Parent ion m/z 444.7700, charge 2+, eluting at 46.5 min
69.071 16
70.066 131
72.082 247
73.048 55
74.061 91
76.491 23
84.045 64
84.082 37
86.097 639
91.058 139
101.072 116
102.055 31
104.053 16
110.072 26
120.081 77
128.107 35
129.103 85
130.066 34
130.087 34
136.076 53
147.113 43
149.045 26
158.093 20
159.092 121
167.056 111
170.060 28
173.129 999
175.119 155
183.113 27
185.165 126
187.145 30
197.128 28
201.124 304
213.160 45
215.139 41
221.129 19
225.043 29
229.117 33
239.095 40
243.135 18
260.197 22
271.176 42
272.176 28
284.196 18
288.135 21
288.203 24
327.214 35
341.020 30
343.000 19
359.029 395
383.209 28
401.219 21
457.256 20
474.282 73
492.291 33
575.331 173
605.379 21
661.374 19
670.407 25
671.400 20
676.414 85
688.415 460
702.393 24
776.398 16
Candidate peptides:
- TVLTWIR	very high
Chemical formula: C42H69N11O10
Error: +2.9 ppm
Share of listed intensity explained: 64%
Backbone bonds with an ion: 5 of 6
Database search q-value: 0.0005
Annotated peaks:
69.071 16 unassigned
70.066 131 unassigned
72.082 247 imm V
73.048 55 unassigned
74.061 91 a1
76.491 23 unassigned
84.045 64 unassigned
84.082 37 unassigned
86.097 639 imm L/I
91.058 139 unassigned
101.072 116 unassigned
102.055 31 unassigned
104.053 16 unassigned
110.072 26 unassigned
120.081 77 unassigned
128.107 35 unassigned
129.103 85 unassigned
130.066 34 unassigned
130.087 34 unassigned
136.076 53 unassigned
147.113 43 unassigned
149.045 26 unassigned
158.093 20 y1-NH3
159.092 121 imm W
167.056 111 unassigned
170.060 28 unassigned
173.129 999 a2
175.119 155 y1
183.113 27 b2-H2O
185.165 126 internal VL-CO
187.145 30 internal LT-CO
197.128 28 internal LT-H2O
201.124 304 b2
213.160 45 internal VL
215.139 41 internal LT
221.129 19 unassigned
225.043 29 unassigned
229.117 33 unassigned
239.095 40 unassigned
243.135 18 unassigned
260.197 22 unassigned
271.176 42 y2-NH3
272.176 28 unassigned
284.196 18 unassigned
288.135 21 internal TW
288.203 24 y2
327.214 35 unassigned
341.020 30 unassigned
343.000 19 unassigned
359.029 395 unassigned
383.209 28 internal LTW-H2O
401.219 21 internal LTW
457.256 20 y3-NH3
474.282 73 y3
492.291 33 unassigned
575.331 173 y4
605.379 21 unassigned
661.374 19 unassigned
670.407 25 y5-H2O
671.400 20 unassigned
676.414 85 unassigned
688.415 460 y5
702.393 24 unassigned
776.398 16 unassigned

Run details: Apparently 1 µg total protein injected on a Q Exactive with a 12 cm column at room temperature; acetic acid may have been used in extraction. Cleavage enzyme: trypsin. Fragmented using HCD.